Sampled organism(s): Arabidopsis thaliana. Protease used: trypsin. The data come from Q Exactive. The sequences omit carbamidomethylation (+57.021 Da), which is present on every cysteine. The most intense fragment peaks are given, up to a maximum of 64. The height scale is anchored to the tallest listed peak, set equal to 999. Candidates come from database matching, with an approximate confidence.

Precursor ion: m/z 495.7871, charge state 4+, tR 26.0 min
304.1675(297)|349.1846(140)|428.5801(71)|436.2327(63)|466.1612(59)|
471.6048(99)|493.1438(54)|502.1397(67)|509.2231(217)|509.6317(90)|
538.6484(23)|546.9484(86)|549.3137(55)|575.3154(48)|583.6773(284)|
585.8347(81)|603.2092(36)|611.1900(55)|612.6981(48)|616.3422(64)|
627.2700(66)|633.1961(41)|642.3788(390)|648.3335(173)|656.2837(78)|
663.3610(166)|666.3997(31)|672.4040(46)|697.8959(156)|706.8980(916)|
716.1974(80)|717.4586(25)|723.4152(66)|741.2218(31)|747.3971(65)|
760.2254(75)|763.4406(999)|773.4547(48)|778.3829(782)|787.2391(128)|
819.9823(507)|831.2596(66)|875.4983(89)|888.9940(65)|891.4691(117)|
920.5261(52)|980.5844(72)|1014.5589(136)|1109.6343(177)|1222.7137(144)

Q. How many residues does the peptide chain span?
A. 17 residues.

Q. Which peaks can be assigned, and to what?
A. 648.3335 is y5; 747.3971 is y6; 1014.5589 is y9; 585.8347 is y10²⁺; 642.3788 is y11²⁺; 706.8980 is y12²⁺; 471.6048 is y12³⁺; 763.4406 is y13²⁺; 819.9823 is y14²⁺; 697.8959 is y12-H2O²⁺; 875.4983 is y15-NH3²⁺

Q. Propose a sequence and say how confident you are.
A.
1. VNQLIEIRPGIVTKDER	99%

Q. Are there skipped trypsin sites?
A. Cleavage was missed after K14, for a total of 1.

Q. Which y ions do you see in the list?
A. y5, y6, y9, y10, y11, y12, y13 and y14.

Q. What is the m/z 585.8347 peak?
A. mz=585.8347; ion=y10²⁺; description=the last 10 residues (RPGIVTKDER), charge 2+

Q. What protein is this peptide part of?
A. protein-synthesizing GTPase (At1g04170, A0A384KBB6), residues 283 to 299 (not unique: other genes encoding it, 1).